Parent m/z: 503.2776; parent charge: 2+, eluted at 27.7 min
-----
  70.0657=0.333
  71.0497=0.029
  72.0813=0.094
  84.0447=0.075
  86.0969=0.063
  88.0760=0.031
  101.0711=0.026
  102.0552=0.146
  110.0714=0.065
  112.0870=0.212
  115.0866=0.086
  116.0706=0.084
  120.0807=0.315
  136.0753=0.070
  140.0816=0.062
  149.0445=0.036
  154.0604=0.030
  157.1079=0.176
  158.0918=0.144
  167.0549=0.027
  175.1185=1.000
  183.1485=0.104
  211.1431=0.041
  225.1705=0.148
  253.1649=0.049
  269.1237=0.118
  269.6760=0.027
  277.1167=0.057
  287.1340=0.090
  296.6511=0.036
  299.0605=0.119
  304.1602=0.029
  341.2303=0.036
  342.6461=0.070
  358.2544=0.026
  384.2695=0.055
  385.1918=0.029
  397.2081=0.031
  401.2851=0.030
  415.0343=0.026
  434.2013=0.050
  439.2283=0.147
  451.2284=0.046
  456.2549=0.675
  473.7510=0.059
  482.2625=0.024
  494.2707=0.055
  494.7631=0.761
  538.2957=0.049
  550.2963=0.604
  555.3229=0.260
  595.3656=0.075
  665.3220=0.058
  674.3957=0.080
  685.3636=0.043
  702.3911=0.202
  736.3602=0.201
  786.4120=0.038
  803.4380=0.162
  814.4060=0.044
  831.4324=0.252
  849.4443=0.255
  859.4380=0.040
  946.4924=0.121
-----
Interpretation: RLADVFER [firm]
Mods: none; Molecular formula: C44H72N14O13; Explained intensity: 75%; Bond coverage: 7 of 7; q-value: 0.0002; Measured neutral mass: 1004.541 Da
Identified fragments:
m/z 175.12: y1
m/z 494.76: p-NH3++
m/z 456.25: b4
m/z 550.30: y4
m/z 120.08: imm(F)
m/z 555.32: b5
m/z 849.44: y7
m/z 831.43: b7
m/z 112.09: imm(R-NH3)
m/z 702.39: b6
m/z 736.36: y6
m/z 157.11: y1-H2O
m/z 803.44: a7
m/z 439.23: b4-NH3
m/z 102.06: imm(E)
m/z 158.09: y1-NH3
m/z 72.08: imm(V)
m/z 287.13: y2-NH3
m/z 674.40: a6
m/z 84.04: imm(E-H2O)
m/z 86.10: imm(L/I)
m/z 665.32: y5
m/z 277.12: internal FE
m/z 494.27: p-H2O++
m/z 434.20: y3-NH3
m/z 253.16: b2-NH3
m/z 538.30: b5-NH3
m/z 451.23: y3
m/z 814.41: b7-NH3
m/z 685.36: b6-NH3
m/z 341.23: b3
m/z 304.16: y2

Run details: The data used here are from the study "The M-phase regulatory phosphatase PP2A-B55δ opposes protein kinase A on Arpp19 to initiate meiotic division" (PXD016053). Sample source (organism): Xenopus laevis. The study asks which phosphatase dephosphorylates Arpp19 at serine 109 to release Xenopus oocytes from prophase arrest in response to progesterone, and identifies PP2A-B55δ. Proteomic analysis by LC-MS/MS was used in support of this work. Proteins were cut into peptides with trypsin. Data were collected on Q Exactive Plus.